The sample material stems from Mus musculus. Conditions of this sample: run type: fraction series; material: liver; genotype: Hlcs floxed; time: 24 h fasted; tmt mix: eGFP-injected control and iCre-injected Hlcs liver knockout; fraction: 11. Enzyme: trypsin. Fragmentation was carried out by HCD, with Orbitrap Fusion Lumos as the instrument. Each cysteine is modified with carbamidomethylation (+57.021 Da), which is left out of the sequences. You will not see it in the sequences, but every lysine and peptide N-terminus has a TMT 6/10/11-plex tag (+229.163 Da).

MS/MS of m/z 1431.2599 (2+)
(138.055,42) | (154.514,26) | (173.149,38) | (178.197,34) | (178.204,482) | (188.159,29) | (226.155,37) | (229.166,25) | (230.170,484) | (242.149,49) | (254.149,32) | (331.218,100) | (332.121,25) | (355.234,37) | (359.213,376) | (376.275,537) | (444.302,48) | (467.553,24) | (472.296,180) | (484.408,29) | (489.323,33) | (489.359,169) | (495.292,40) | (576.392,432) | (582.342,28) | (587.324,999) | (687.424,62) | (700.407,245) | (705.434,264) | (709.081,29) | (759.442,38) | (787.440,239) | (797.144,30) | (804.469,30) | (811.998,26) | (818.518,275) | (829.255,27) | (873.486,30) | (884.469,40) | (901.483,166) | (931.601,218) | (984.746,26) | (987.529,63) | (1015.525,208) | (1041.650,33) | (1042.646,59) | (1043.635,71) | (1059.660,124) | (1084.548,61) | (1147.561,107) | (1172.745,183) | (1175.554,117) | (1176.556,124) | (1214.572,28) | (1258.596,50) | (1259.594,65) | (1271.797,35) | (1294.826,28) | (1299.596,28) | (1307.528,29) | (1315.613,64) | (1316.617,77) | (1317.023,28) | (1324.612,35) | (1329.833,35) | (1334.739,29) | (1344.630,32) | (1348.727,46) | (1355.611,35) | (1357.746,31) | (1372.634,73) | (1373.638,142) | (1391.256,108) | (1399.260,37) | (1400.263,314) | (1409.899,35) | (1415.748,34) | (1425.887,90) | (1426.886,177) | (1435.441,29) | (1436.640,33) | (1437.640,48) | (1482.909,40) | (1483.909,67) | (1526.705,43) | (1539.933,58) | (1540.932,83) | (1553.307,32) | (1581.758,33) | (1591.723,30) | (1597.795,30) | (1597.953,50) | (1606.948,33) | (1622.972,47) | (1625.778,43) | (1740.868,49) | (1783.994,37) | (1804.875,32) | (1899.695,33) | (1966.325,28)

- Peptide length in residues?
  Residues: 22.

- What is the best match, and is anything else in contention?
  ELDLSNNCM[Oxidation]GGPGVLQLLESLK
Assignment confidence: high

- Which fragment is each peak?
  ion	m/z
cleaved tag	230.170
internal LQ	242.149
internal PGV	254.149
a1	331.218
internal LQL	355.234
b1	359.213
y1	376.275
a2	444.302
b2	472.296
y2	489.359
internal PGVLQ	495.292
y3	576.392
b3	587.324
y4-H2O	687.424
b4	700.407
y4	705.434
a5	759.442
b5	787.440
y5	818.518
a6	873.486
b6	901.483
y6	931.601
a7	987.529
b7	1015.525
y7-H2O	1041.650
y7	1059.660
a8	1147.561
y8	1172.745
b8	1175.554
b8 13C	1176.556
b9-CH4SO	1258.596
b9-CH4SO 13C	1259.594
b10-CH4SO	1315.613
b10-CH4SO 13C	1316.617
b11-CH4SO	1372.634
parent-CH4SO(2+)	1399.260
y11	1425.887
b11	1436.640
b11 13C	1437.640
y12	1482.909
y12 13C	1483.909
b13-CH4SO	1526.705
y13	1539.933
y13 13C	1540.932
y14-CH4SO	1622.972
b14-CH4SO	1625.778

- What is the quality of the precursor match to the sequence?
  The deviation from the calculated m/z of 1431.2613 is -1.0 ppm.

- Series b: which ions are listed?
  b1, b2, b3, b4, b5, b6, b7, b8 and b11.

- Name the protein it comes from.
  Ribonuclease inhibitor (Rnh1, Q91VI7), residues 397 to 418.

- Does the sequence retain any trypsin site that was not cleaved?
  None.